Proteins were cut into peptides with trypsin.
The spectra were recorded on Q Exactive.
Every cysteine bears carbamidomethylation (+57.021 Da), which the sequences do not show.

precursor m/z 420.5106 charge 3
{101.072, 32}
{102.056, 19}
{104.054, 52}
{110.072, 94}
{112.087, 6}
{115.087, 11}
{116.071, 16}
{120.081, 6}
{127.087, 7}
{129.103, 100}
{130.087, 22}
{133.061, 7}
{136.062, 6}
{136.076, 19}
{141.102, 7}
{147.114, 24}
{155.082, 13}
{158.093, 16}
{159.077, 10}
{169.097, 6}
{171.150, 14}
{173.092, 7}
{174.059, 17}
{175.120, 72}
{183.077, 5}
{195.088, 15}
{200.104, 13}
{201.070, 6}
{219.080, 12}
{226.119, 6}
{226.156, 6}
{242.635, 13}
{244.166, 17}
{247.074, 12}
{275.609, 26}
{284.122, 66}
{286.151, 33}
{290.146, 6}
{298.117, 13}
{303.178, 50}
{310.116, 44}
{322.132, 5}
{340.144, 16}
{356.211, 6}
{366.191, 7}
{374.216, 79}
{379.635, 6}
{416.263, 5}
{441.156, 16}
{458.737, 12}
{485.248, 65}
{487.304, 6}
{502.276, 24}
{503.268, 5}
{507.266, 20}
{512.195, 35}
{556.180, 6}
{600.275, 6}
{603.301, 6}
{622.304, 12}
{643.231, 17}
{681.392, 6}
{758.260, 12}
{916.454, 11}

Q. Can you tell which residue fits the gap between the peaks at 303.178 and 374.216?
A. The separation is 71.038, consistent with alanine (A) at residue mass 71.037.

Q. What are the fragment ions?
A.
  175.120 y1+ +R
  303.178 y2+ +Q
  374.216 y3+ +A
  502.276 y4+ +Q
  340.144 b3+ +AMH
  512.195 b5+ +GD
  643.231 b6+ +M
  758.260 b7+ +D
  379.635 b7++
  158.093 y1-NH3+
  286.151 y2-NH3+
  485.248 y4-NH3+
  600.275 y5-NH3+
  322.132 b3-H2O+
  195.088 int(HG)
  200.104 int(QA)
  219.080 int(DM-CO)
  247.074 int(DM)
  310.116 int(HGD)
  441.156 int(MHGD)
  101.072 Q immonium
  104.054 M immonium
  110.072 H immonium
  112.087 R-NH3 immonium

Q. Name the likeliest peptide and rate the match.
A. AMHGDMDQAQR
Match confidence: very high

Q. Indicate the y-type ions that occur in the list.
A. y1, y2, y3 and y4.

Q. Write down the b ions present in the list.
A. b3, b5, b6 and b7.